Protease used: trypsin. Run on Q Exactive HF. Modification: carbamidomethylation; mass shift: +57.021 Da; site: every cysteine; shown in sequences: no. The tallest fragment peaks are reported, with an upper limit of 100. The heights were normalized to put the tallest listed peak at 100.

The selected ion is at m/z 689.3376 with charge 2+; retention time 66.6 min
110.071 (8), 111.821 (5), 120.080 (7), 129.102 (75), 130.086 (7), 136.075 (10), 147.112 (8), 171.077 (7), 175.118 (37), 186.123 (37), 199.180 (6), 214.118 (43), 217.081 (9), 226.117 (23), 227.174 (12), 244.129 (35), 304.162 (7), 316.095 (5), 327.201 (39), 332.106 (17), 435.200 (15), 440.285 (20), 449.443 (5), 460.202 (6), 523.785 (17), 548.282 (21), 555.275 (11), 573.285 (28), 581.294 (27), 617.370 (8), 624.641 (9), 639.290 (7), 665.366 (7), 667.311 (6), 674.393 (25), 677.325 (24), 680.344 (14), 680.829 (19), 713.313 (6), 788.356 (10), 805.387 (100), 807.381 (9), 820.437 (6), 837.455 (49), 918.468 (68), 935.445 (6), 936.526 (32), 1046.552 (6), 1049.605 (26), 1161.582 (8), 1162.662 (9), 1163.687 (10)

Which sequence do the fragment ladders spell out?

The uncharged mass of the precursor at m/z 689.3376 (2+) is 1376.661 Da.

y ions in order from the C-terminus, measured from water plus a proton (19.018):
y1 175.118: +156.100 = R
y2 304.162: +129.044 = E
y3 435.200: +131.038 = M
y4 548.282: +113.082 = L/I
y5 677.325: +129.043 = E
y6 805.387: +128.062 = Q
y7 918.468: +113.081 = L/I
y8 1046.552: +128.084 = K
y9 1161.582: +115.030 = D
What is left from the last y ion to MH+: 216.09 = maybe D + T, or E + S; order not shown

b series, read from the N-terminus, beginning at a proton (1.007):
b2 217.081: +216.074 = maybe D + T, or E + S; order not shown
b3 332.106: +115.025 = D
b4 460.202: +128.096 = K
b5 573.285: +113.083 = L/I

Together the steps give [gap 216.074]DKLQELMER, with each open stretch written as its mass. L stands for leucine or isoleucine, which have the same mass.

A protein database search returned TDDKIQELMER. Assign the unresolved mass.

216.074: TD, 216.075 by calculation
Total: 1376.661 Da calculated, 1376.661 Da from the precursor.

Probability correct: 99%
Assignments:
mz,ion
175.118,y1
217.081,b2
244.129,internal DK
304.162,y2
332.106,b3
435.200,y3
460.202,b4
523.785,y8^2
548.282,y4
555.275,b5-H2O
573.285,b5
581.294,y9^2
677.325,y5
788.356,y6-NH3
805.387,y6
918.468,y7
1046.552,y8
1161.582,y9
Another precursor seems to contribute: NVLLVYGGGSIKR [z=2] - b2 214.118, b3 327.201, b4 440.285, y6 617.370, y7 674.393, y8 837.455, y9 936.526, y10 1049.605